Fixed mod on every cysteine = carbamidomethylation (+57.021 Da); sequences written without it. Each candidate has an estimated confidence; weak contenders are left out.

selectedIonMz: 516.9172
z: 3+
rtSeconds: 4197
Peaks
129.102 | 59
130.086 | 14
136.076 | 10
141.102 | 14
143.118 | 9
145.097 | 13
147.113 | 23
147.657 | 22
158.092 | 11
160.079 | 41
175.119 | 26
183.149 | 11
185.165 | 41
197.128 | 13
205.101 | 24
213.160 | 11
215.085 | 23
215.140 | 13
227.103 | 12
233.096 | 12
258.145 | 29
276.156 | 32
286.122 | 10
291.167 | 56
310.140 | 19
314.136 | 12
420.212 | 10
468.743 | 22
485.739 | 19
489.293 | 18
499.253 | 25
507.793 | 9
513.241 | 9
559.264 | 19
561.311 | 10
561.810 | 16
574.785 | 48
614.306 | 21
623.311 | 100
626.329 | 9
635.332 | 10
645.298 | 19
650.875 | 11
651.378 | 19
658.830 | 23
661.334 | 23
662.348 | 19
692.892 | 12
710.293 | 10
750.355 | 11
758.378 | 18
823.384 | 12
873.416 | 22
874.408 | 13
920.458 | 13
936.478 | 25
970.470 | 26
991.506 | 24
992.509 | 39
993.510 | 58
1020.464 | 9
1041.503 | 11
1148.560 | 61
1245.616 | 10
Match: MTAPPDLREFDEK
Certainty: 99%
Explained intensity: 40%; Bonds covered: 6 of 12; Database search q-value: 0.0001; From protein: ATP-dependent Clp protease ATP-binding subunit ClpC1 (clpC1, P9WPC9); Location: 415-427; Species: Mycobacterium tuberculosis
Interpreted peaks: 129.102: y1-H2O | 130.086: y1-NH3 | 147.113: y1 | 205.101: a2 | 215.085: b2-H2O | 233.096: b2 | 258.145: y2-H2O | 276.156: y2 | 286.122: b3-H2O | 310.140: internal PPD | 468.743: y7²⁺ | 574.785: y9²⁺ | 614.306: y10-H2O²⁺ | 623.311: y10²⁺ | 658.830: y11²⁺ | 936.478: y7 | 1148.560: y9 | 1245.616: y10

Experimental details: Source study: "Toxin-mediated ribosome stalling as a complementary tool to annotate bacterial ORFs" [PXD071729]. The sample was taken from Mycobacterium tuberculosis H37Rv. Protease for the digest: trypsin. Measured on Orbitrap Eclipse.